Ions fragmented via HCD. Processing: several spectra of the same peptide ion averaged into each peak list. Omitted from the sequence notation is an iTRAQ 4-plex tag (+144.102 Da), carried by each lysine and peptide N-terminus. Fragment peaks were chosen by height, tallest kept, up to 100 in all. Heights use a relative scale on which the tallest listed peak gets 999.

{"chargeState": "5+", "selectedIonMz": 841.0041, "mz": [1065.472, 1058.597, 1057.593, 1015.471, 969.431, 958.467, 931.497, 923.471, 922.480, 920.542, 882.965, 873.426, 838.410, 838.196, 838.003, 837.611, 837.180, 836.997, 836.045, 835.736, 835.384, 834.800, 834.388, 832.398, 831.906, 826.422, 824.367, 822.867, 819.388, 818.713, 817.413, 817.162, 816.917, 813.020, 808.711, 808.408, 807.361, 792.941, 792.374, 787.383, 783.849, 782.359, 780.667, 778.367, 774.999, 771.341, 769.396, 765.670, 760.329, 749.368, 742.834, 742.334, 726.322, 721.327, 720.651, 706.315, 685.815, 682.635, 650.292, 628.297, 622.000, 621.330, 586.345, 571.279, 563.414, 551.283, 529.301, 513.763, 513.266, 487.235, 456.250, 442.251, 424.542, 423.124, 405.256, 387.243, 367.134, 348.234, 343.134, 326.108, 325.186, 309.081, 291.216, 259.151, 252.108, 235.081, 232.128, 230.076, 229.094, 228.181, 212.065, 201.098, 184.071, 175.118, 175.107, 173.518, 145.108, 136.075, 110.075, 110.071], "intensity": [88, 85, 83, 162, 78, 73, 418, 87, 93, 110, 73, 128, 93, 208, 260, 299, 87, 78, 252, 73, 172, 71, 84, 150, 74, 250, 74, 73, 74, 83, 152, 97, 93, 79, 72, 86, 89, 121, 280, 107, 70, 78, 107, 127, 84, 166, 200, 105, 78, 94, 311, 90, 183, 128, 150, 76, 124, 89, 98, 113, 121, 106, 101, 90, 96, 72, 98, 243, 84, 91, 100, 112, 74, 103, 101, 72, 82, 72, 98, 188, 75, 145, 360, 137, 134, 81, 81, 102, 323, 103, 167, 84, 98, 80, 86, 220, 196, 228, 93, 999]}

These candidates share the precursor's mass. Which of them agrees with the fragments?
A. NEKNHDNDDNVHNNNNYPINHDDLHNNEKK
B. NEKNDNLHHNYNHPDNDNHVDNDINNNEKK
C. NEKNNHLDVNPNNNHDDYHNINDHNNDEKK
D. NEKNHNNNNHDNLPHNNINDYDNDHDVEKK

Selected: A, NEKNHDNDDNVHNNNNYPINHDDLHNNEKK.

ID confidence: very high
Identified fragments: y1 at 291.216, y2 at 563.414, y5 at 920.542, y6 at 1057.593, y6^2 at 529.301, y10^2 at 769.396, y10^3 at 513.266, y11^2 at 826.422, y11^3 at 551.283, y12^2 at 882.965, y13^2 at 931.497, y13^3 at 621.330, y19^3 at 873.426, b1 at 259.151, b5^2 at 456.250, b6^2 at 513.763, b8^2 at 628.297, b9^2 at 685.815, b10^2 at 742.834, b11^2 at 792.374, b14^3 at 650.292, b16^3 at 726.322, b17^3 at 780.667, b18^3 at 813.020, y11-H2O^2 at 817.413, y13-H2O^2 at 922.480, b11-NH3^2 at 783.849, p-NH3^5 at 837.611, NN-CO internal at 201.098, NN internal at 229.094, DN internal at 230.076, NH internal at 252.108, PIN internal at 325.186, NNN internal at 343.134, NHD internal at 367.134, KN internal at 387.243, imm(H) at 110.071, imm(Y) at 136.075, whole tag at 145.108, y6 iso1 at 1058.597